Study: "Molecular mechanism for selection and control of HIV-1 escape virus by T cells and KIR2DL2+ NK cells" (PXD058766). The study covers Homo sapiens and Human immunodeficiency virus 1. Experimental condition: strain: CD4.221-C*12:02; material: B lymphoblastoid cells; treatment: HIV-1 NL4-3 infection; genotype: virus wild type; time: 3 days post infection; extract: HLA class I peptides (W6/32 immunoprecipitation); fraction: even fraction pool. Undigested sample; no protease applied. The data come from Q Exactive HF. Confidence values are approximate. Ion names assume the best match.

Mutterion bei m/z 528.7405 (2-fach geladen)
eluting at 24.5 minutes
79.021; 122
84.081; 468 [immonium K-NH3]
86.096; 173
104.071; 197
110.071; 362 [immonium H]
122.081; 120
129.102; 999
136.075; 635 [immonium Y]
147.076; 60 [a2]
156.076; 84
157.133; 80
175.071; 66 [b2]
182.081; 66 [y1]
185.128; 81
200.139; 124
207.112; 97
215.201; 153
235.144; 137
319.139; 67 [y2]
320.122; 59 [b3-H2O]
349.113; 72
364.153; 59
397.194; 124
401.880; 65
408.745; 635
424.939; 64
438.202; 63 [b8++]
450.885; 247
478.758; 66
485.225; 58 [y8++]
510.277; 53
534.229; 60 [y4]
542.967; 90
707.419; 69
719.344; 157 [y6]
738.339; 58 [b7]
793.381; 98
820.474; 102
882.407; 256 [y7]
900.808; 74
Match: SSYGKSQHY
Confidence in the match: almost certain
Theoretical neutral mass: 1055.4672 Da | Mass error: -0.7 ppm | Intensity explained: 37% | Bonds covered: 6 of 8 | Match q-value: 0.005 | Protein: Monocarboxylate transporter 1 (SLC16A1, P53985) | Residues: 285-293 | Species: Homo sapiens | Precursor neutral mass: 1055.466 Da | Residues whose order the peaks leave open: G4-K5, S6-Q7